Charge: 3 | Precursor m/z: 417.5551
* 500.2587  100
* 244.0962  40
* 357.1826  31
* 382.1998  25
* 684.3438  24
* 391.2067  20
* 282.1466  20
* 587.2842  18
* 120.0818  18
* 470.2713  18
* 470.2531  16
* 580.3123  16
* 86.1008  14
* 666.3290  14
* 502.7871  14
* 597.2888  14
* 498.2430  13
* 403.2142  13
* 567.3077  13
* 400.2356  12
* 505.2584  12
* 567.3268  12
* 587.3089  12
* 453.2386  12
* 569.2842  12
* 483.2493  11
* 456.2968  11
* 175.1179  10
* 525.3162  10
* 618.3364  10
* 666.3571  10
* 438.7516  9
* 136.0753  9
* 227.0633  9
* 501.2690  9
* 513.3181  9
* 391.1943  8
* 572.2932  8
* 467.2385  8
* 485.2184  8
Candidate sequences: {"DQLLPPSPNNR": "very strong"}
Molecular formula: C53H87N17O18
Explained intensity: 56%
Bond coverage: 7 of 10
Organism: Homo sapiens
Order not shown by the fragments: D1-Q2, P8-N10
Marked peaks: y1 +R at 175.1179, y4 +PNN at 500.2587, y5 +S at 587.2842, y6 +P at 684.3438, y7++ +P at 391.2067, b2 +DQ at 244.0962, b3 +L at 357.1826, b4 +L at 470.2531, b5 +P at 567.3077, y5-H2O at 569.2842, y6-H2O at 666.3290, y7-H2O++ at 382.1998, b2-NH3 at 227.0633, b4-NH3 at 453.2386, internal PPS at 282.1466

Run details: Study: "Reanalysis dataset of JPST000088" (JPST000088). The sample under study is from Homo sapiens. Digestion: trypsin. Instrument: TripleTOF 5600.